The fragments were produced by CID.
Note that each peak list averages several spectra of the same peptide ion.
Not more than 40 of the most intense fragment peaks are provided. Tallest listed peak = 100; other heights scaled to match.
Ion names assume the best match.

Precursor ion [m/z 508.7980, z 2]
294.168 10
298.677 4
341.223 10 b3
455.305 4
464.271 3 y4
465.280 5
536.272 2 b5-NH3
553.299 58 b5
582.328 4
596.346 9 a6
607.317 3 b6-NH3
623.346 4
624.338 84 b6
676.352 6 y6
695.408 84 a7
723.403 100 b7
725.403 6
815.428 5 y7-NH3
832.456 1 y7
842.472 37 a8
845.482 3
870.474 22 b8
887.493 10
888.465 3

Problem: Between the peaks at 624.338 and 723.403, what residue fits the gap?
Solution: The spacing comes out at 99.065. That corresponds to valine (V), residue mass 99.068.

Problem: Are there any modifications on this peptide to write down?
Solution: No, none to report.

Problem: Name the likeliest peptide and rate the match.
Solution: {"LARPDAVFK": "99%"}

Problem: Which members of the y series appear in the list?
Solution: y4, y6 and y7.

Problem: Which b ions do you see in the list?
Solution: b3, b5, b6, b7 and b8.

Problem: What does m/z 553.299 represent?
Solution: m/z 553.299: b5, the first 5 residues (LARPD), charge 1+.